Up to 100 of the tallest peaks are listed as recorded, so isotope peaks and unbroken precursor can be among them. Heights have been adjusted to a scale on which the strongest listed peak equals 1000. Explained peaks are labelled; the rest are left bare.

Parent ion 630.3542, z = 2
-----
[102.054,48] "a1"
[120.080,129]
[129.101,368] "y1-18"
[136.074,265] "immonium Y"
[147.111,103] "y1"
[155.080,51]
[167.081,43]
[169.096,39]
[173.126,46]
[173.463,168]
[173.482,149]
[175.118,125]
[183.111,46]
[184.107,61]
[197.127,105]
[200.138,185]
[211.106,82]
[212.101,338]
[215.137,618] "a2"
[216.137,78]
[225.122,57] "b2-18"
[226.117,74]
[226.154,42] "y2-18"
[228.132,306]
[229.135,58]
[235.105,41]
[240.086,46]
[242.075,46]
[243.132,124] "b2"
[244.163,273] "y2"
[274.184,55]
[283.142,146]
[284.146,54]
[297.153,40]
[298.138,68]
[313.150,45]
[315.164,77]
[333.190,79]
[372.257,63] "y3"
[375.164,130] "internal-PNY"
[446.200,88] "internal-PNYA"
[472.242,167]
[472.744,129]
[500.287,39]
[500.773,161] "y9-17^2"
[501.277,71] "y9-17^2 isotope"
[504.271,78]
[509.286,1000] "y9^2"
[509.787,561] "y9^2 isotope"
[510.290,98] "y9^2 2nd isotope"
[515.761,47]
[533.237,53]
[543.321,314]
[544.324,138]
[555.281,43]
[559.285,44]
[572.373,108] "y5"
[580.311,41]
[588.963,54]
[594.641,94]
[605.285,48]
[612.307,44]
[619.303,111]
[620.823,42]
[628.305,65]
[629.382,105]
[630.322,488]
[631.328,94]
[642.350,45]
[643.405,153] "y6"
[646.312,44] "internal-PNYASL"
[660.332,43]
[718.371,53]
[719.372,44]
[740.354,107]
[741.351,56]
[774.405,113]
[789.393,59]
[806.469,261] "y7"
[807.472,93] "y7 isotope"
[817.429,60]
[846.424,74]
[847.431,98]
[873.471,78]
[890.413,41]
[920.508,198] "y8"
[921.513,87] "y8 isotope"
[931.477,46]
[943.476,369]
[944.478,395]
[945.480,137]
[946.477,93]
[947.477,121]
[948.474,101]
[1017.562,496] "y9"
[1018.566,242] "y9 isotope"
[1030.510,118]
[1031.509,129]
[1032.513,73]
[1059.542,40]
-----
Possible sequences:
1) EIPNYASLKPK, 99%
Monoisotopic mass: 1258.6921 Da; Mass error: +1.4 ppm; Matched intensity: 43%; From protein: Amine oxidase (ROHU_015415, A0A498NNS7); Protein's organism: Labeo rohita; Observed mass: 1258.694 Da; Stretches of unproven order: E1-I2, S7-L8
Further peaks fit a co-eluting peptide: NLSPGAVDTEVR (2+), giving 175.118 y1, 228.132 b2, 274.184 y2, 315.164 b3, 504.271 y4, 619.303 y5, 718.371 y6, 846.424 y8, 943.476 y9, 1030.510 y10

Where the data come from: Sample organism: Labeo rohita. Experimental condition: material: intestine tissue; treatment: vehicle (PBS injection); time: 48 hours post infection. Protease used: trypsin. Acquired on Orbitrap Fusion with HCD.